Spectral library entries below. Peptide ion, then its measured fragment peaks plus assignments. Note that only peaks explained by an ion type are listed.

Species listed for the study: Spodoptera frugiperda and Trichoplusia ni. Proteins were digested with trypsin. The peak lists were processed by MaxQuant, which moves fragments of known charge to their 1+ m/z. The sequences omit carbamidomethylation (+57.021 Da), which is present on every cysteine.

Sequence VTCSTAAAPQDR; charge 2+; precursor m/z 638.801
133.04(72%)[Imm-C(cam)] 145.10(13%)[internal TA-CO] 155.08(14%)[internal TA-H2O] 173.09(24%)[internal TA]
173.13(47%)[a2] 175.12(97%)[y1] 183.11(14%)[b2-H2O] 201.12(37%)[b2]
220.07(12%)[internal CS-CO] 226.12(21%)[internal PQ] 248.07(14%)[internal CS] 262.09(21%)[internal TC]
331.11(23%)[internal TCS-H2O] 341.14(7%)[internal PQD] 343.14(30%)[b3-H2O] 349.12(11%)[internal TCS]
498.23(32%)[y4-NH3] 515.26(100%)[y4] 586.29(66%)[y5] 657.33(86%)[y6]
728.37(77%)[y7] 811.41(17%)[y8-H2O] 812.39(10%)[y8-NH3] 829.42(71%)[y8]
898.43(8%)[y9-H2O] 916.45(94%)[y9] 1076.48(36%)[y10]
Match probability: 0.99

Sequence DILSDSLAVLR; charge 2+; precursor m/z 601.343
158.09(1%)[y1-NH3] 175.12(13%)[y1] 201.12(100%)[a2] 229.12(32%)[b2]
271.18(3%)[y2-NH3] 272.16(2%)[internal SLA] 288.20(5%)[y2] 290.10(1%)[internal SDS]
298.14(3%)[internal LSD-H2O] 316.15(2%)[internal LSD] 342.20(3%)[b3] 387.27(4%)[y3]
403.18(2%)[internal LSDS] 458.31(10%)[y4] 571.39(6%)[y5] 658.42(27%)[y6]
773.45(20%)[y7] 842.47(4%)[y8-H2O] 860.48(54%)[y8] 955.55(4%)[y9-H2O]
973.57(36%)[y9]
Match probability: 0.99

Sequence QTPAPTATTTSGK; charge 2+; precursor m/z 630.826
129.10(10%)[y1-H2O] 130.09(4%)[y1-NH3] 141.10(23%)[internal PA-CO] 147.11(6%)[y1]
169.10(20%)[internal PA] 171.11(7%)[internal TP-CO] 181.10(3%)[internal TP-H2O] 199.11(9%)[internal TP]
202.12(21%)[a2] 204.13(5%)[y2] 212.10(27%)[b2-H2O] 213.09(9%)[b2-NH3]
230.11(16%)[b2] 252.13(5%)[internal TPA-H2O] 270.14(6%)[internal TPA] 291.17(6%)[y3]
310.14(11%)[b3-NH3] 371.19(5%)[internal PTAT] 380.19(4%)[b4-H2O] 392.22(7%)[y4]
423.22(4%)[y9-H2O++] 493.26(9%)[y5] 539.28(3%)[internal PAPTAT] 594.31(13%)[y6]
665.35(16%)[y7] 748.38(4%)[y8-H2O] 766.39(15%)[y8] 845.44(6%)[y9-H2O]
863.45(100%)[y9] 934.48(9%)[y10] 1031.54(38%)[y11]
Match probability: 0.99

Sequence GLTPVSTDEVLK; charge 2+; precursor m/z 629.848
129.10(24%)[y1-H2O] 130.09(16%)[y1-NH3] 143.12(72%)[a2] 147.11(29%)[y1]
171.11(74%)[b2] 260.20(25%)[y2] 284.16(9%)[internal PVS] 344.15(20%)[internal DEV]
359.26(10%)[y3] 433.16(13%)[internal STDE] 488.31(15%)[y4] 791.41(100%)[y7]
890.48(42%)[y8] 987.54(85%)[y9]
Match probability: 0.99